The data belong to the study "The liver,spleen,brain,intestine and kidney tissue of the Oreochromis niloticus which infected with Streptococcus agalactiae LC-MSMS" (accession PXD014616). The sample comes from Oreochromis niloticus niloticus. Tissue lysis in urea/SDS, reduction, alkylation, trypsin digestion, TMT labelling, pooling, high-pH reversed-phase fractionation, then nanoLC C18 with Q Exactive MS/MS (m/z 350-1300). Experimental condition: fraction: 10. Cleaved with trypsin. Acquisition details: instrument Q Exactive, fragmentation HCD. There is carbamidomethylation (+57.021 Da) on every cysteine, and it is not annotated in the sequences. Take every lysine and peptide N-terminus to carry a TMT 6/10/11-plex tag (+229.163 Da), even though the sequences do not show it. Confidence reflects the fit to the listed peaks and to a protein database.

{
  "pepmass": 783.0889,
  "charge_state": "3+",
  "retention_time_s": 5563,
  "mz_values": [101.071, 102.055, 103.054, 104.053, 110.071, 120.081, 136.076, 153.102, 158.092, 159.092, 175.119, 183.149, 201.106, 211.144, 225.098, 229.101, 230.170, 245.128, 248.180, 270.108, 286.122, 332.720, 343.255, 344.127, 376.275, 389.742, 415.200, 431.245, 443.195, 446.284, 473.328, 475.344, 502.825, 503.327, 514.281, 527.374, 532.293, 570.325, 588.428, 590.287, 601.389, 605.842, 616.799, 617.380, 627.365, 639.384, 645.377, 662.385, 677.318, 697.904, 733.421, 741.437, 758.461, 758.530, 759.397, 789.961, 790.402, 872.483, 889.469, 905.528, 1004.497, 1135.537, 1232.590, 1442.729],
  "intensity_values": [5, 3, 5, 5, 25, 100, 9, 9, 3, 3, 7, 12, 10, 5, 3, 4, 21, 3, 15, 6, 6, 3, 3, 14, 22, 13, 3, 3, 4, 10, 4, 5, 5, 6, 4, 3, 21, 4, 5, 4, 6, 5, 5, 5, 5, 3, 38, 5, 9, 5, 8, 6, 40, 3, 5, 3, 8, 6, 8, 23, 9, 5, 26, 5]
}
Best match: NSTIIFPLPMDVISHFMR [high, 99%]
Modifications: only the fixed ones | Molecular formula: C105[13C]4H172N25[15N]O27S2 | Monoisotopic mass: 2346.2431 Da | Mass error: +0.7 ppm | Cleavages seen: 13 of 17 | Stretches of unproven order: N1-S2, P7-L8, H15-M17
Interpreted peaks: 120.081 Imm-F | 758.461 b5 | 645.377 b4 | 1232.590 y10 | 110.071 Imm-H | 905.528 b6 | 230.170 intact tag | 532.293 b3 | 344.127 PMD internal | 183.149 PL-CO internal | 201.106 PM-CO internal | 677.318 y5 | 1004.497 y8 | 889.469 y7 | 790.402 y6 | 175.119 y1 | 741.437 b5-NH3 | 104.053 Imm-M | 1135.537 y9 | 211.144 PL internal | 617.380 a4 | 1442.729 y12 | 627.365 b4-H2O | 616.799 y10++ | 443.195 PMDV internal | 590.287 y4 | 229.101 PM internal | 514.281 b3-H2O | 225.098 SH internal | 431.245 b2 | 245.128 FP internal | 158.092 y1-NH3